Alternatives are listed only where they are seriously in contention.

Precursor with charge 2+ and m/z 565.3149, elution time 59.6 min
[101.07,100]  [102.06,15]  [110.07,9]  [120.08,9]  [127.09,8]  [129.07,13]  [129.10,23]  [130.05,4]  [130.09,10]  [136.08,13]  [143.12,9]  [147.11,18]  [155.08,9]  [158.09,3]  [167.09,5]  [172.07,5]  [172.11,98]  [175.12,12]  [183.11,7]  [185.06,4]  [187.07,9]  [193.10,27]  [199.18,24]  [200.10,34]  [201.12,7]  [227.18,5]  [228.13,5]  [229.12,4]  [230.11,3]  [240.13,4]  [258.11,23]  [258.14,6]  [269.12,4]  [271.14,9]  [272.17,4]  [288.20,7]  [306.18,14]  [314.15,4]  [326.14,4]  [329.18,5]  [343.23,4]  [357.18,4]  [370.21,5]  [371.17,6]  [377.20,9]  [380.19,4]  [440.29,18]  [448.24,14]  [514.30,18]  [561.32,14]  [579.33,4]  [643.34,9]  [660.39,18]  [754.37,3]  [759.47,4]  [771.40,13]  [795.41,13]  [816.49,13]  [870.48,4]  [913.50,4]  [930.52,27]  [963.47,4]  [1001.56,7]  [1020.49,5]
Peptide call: (cam)-AANGVVLATEK
Confidence: 85%
Could also be: n/a
PTMs: carbamidomethylation on the N-terminus; Elemental formula: C48H84N14O17; Mass error: +1.2 ppm; Backbone bonds with an ion: 9 of 10; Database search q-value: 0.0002; Protein: Proteasome subunit alpha type-2 (PSMA2, P25787); Location: 40-50; Measured neutral mass: 1128.615 Da; Stretches of unproven order: T9-E10
Fragment annotation: 101.07 is a1, 102.06 is imm E, 129.07 is b1, 129.10 is y1-H2O, 130.09 is y1-NH3, 147.11 is y1, 172.07 is internal NG, 172.11 is a2, 200.10 is b2, 258.14 is y2-H2O, 271.14 is internal NGV, 314.15 is b3, 370.21 is internal NGVV, 371.17 is b4, 377.20 is y3, 448.24 is y4, 561.32 is y5, 660.39 is y6, 759.47 is y7, 816.49 is y8, 913.50 is y9-NH3, 930.52 is y9, 1001.56 is y10

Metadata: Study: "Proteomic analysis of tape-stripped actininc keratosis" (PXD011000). Sample: Homo sapiens. Tape-stripped stratum corneum; RapiGest extraction with sonication and heating, TCEP reduction, iodoacetamide alkylation, trypsin digestion, Oasis HLB desalting; label-free LC-MS/MS on Q Exactive. Recorded for this sample: material: skin stratum corneum (tape strip); clinical group: actinic keratosis lesion. Proteins were proteolysed with trypsin. MS instrument: Q Exactive | fragmentation: HCD.